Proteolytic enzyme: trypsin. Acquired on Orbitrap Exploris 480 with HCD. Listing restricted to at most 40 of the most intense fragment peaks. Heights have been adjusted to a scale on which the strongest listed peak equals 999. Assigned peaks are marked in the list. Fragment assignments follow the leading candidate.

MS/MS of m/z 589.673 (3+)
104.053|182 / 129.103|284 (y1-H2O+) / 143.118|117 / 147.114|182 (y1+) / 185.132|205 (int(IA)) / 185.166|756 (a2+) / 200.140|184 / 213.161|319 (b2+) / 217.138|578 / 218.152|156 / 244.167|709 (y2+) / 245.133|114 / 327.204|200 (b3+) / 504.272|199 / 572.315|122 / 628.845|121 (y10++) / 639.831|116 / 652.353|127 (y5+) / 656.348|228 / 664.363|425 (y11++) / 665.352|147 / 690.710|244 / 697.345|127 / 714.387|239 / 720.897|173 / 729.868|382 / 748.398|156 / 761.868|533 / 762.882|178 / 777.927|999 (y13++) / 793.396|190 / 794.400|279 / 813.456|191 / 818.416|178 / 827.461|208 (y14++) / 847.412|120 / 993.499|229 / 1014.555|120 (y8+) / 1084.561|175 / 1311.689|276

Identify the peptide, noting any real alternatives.
LVNIAIEAYKHRDPK, 99%

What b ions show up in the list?
b2 and b3.

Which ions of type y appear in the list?
y1, y2, y5, y8, y10, y11, y13 and y14.

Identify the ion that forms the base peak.
m/z 777.927 = y13++; the last 13 residues (NIAIEAYKHRDPK), charge 2+.